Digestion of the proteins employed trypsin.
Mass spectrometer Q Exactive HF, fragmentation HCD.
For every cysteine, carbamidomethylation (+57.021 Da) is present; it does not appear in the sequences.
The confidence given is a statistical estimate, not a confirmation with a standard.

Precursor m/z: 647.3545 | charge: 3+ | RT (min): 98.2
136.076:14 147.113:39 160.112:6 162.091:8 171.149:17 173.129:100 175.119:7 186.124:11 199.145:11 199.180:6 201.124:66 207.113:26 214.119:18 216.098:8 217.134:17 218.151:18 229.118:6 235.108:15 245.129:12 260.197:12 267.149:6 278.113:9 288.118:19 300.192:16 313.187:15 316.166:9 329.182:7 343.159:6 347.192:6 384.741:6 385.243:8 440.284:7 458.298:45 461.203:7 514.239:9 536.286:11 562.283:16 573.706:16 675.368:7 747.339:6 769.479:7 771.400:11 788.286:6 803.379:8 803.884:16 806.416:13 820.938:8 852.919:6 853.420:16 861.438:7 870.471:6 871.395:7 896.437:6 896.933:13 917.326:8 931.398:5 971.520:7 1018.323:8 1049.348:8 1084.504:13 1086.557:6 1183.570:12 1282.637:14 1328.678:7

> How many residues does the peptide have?
Residues: 18.

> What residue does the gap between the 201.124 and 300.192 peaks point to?
With a residue mass of 99.068, valine (V) matches the gap of 99.068.

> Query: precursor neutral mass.
Mass (neutral) 1939.042 Da, computed as (m/z − 1.00728) × 3.

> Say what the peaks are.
{"173.13": "a2", "201.12": "b2", "458.30": "y4", "147.11": "y1", "300.19": "b3", "313.19": "int. VVN", "260.20": "y2", "771.40": "y14^2", "820.94": "y15^2", "675.37": "b13-18^2", "971.52": "y9", "1328.68": "y12", "440.28": "y4-18", "870.47": "y16^2", "343.16": "int. NVE", "1086.56": "y10"}

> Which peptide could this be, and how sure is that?
TVVVNVELDGNRADPTIK, 0.99